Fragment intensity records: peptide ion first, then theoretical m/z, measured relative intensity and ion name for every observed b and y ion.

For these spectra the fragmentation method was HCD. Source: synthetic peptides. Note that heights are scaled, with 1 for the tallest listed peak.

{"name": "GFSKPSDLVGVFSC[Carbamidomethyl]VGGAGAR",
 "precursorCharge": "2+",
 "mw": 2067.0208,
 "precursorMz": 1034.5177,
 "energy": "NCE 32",
 "peakList": [[175.119, 0.102, "y1"], [205.097, 0.124, "b2"], [292.129, 0.116, "b3"], [303.178, 0.036, "y3"], [420.224, 0.044, "b4"], [431.236, 0.031, "y5"], [488.258, 0.109, "y6"], [517.277, 0.040, "b5"], [587.326, 0.049, "y7"], [604.309, 0.016, "b6"], [719.336, 0.088, "b7"], [747.357, 0.071, "y8"], [790.893, 0.017, "b15²⁺"], [824.909, 0.076, "y17²⁺"], [832.420, 0.065, "b8"], [834.389, 0.157, "y9"], [888.957, 0.085, "y18²⁺"], [931.488, 0.082, "b9"], [932.473, 0.095, "y19²⁺"], [981.457, 0.355, "y10"], [988.510, 0.040, "b10"], [1080.526, 0.093, "y11"], [1087.578, 0.046, "b11"], [1137.547, 0.700, "y12"], [1234.647, 0.016, "b12"], [1236.615, 0.316, "y13"], [1349.699, 0.250, "y14"], [1464.726, 0.064, "y15"], [1551.758, 0.093, "y16"], [1648.811, 1.000, "y17"], [1776.906, 0.017, "y18"]]}

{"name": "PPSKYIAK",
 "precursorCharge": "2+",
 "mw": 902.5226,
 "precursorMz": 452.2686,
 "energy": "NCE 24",
 "peakList": [[147.113, 0.189, "y1"], [218.150, 1.000, "y2"], [686.387, 0.757, "b6"], [757.424, 0.048, "b7"]]}

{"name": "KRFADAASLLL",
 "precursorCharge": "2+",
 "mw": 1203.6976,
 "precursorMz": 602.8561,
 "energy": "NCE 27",
 "peakList": [[132.102, 0.081, "y1"], [245.186, 0.338, "y2"], [380.709, 0.020, "b7²⁺"], [424.225, 0.185, "b8²⁺"], [480.767, 1.000, "b9²⁺"], [537.309, 0.930, "b10²⁺"], [618.336, 0.075, "b5"], [689.373, 0.042, "b6"], [760.410, 0.138, "b7"], [847.442, 0.155, "b8"], [960.526, 0.789, "b9"], [1073.610, 0.086, "b10"]]}

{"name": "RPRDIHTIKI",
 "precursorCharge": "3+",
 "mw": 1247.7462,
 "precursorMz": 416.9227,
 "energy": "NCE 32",
 "peakList": [[132.102, 0.809, "y1"], [254.161, 0.127, "b2"], [260.197, 0.651, "y2"], [263.148, 0.785, "b4²⁺"], [388.220, 1.000, "b6²⁺"], [438.744, 0.779, "b7²⁺"], [495.286, 0.587, "b8²⁺"], [525.289, 0.307, "b4"], [559.333, 0.743, "b9²⁺"]]}

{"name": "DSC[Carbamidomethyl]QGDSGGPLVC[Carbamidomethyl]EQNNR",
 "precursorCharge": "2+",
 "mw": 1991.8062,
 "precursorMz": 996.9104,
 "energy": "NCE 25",
 "peakList": [[175.119, 0.047, "y1"], [203.066, 0.015, "b2"], [289.162, 0.057, "y2"], [363.097, 0.043, "b3"], [403.205, 0.103, "y3"], [491.155, 0.068, "b4"], [531.263, 0.113, "y4"], [548.177, 0.068, "b5"], [565.275, 0.011, "y9²⁺"], [593.785, 0.003, "y10²⁺"], [622.296, 0.003, "y11²⁺"], [660.306, 0.158, "y5"], [663.204, 0.086, "b6"], [665.812, 0.004, "y12²⁺"], [750.236, 0.073, "b7"], [751.836, 0.017, "y14²⁺"], [807.257, 0.053, "b8"], [815.866, 0.122, "y15²⁺"], [820.337, 1.000, "y6"], [864.279, 0.114, "b9"], [895.881, 0.119, "y16²⁺"], [919.405, 0.267, "y7"], [939.397, 0.021, "y17²⁺"], [961.332, 0.010, "b10"], [1032.489, 0.019, "y8"], [1074.416, 0.115, "b11"], [1129.542, 0.272, "y9"], [1173.484, 0.273, "b12"], [1186.563, 0.179, "y10"], [1243.585, 0.247, "y11"], [1330.617, 0.193, "y12"], [1333.515, 0.044, "b13"], [1445.644, 0.051, "y13"], [1462.557, 0.020, "b14"], [1502.665, 0.174, "y14"], [1590.616, 0.019, "b15"], [1630.724, 0.016, "y15"], [1704.659, 0.009, "b16"], [1818.702, 0.008, "b17"]]}

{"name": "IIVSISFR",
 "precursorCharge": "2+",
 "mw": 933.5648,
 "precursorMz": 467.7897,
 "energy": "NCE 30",
 "peakList": [[175.119, 0.058, "y1"], [227.175, 0.283, "b2"], [409.219, 0.067, "y3"], [413.276, 0.006, "b4"], [522.303, 0.075, "y4"], [609.336, 0.369, "y5"], [708.404, 1.000, "y6"], [821.488, 0.102, "y7"]]}